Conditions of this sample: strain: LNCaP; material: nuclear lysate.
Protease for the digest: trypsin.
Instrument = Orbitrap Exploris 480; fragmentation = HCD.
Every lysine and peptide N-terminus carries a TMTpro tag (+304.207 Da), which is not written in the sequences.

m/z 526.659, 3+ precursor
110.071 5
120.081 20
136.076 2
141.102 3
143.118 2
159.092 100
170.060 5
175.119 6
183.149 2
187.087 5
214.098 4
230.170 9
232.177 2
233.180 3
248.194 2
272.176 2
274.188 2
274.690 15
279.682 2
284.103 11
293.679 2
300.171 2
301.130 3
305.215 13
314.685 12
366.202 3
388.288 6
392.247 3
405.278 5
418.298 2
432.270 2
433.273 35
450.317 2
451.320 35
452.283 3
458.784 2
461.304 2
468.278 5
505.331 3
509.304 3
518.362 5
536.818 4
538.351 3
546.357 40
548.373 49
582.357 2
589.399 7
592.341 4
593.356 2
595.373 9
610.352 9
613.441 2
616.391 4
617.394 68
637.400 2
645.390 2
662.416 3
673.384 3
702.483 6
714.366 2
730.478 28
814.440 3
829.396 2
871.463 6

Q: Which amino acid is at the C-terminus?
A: It is lysine (K).

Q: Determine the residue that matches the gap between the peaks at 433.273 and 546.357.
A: The residue matching the gap of 113.084 is leucine or isoleucine (L/I), residue mass 113.084.

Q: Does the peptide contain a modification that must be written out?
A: No, none.

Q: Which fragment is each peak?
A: 159.09 -> immonium W; 272.18 -> internal LW-CO; 274.69 -> y2²⁺; 300.17 -> internal LW; 301.13 -> internal WN; 305.22 -> intact tag; 405.28 -> a1; 433.27 -> b1; 451.32 -> y1; 518.36 -> a2; 546.36 -> b2; 548.37 -> y2; 589.40 -> a3; 617.39 -> b3; 645.39 -> y3-NH3; 662.42 -> y3; 702.48 -> a4; 730.48 -> b4

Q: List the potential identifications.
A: QLALWNPK
Match probability: 0.99

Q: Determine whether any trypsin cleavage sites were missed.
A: No missed cleavages.

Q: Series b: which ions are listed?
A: b1, b2, b3 and b4.